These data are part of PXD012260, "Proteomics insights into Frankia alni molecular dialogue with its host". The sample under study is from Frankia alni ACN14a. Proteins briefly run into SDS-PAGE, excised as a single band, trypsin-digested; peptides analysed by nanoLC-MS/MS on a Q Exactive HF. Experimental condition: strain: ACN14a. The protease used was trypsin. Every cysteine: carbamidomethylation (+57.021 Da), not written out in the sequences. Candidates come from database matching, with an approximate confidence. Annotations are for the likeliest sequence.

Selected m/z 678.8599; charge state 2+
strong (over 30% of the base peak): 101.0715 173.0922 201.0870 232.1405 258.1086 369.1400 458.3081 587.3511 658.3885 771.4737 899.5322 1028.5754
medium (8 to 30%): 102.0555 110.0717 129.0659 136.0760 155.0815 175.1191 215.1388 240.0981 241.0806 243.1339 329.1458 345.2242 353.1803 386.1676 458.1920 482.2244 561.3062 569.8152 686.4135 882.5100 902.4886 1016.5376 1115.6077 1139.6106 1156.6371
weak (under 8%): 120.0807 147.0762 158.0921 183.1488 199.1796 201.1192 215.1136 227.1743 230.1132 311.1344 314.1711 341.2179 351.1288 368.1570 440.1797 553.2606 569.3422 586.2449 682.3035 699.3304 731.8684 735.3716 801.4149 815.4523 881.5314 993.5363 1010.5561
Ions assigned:
| m/z | ion |
|---|---|
| 175.1191 | y1 |
| 232.1405 | y2 |
| 345.2242 | y3 |
| 458.3081 | y4 |
| 587.3511 | y5 |
| 658.3885 | y6 |
| 771.4737 | y7 |
| 899.5322 | y8 |
| 1028.5754 | y9 |
| 1156.6371 | y10 |
| 201.0870 | b2 |
| 329.1458 | b3 |
| 458.1920 | b4 |
| 586.2449 | b5 |
| 699.3304 | b6 |
| 158.0921 | y1-NH3 |
| 215.1136 | y2-NH3 |
| 569.3422 | y5-H2O |
| 882.5100 | y8-NH3 |
| 1010.5561 | y9-H2O |
| 1139.6106 | y10-NH3 |
| 569.8152 | y10-H2O^2 |
| 311.1344 | b3-H2O |
| 440.1797 | b4-H2O |
| 682.3035 | b6-NH3 |
| 173.0922 | a2 |
| 199.1796 | int. LL-CO |
| 215.1388 | int. EL-CO |
| 227.1743 | int. LL |
| 230.1132 | int. EQ-CO |
| 240.0981 | int. EQ-H2O |
| 243.1339 | int. EL |
| 258.1086 | int. EQ |
| 314.1711 | int. LAE |
| 368.1570 | int. QEQ-H2O |
| 386.1676 | int. QEQ |
| 101.0715 | immonium Q |
| 102.0555 | immonium E |
Proposed peptides:
1) AEQEQLAELLGR, 99%
Formula: C57H97N17O21; Calculated monoisotopic mass: 1355.7045 Da; Precursor error: +0.6 ppm; Species: Frankia alni; Observed mass: 1355.705 Da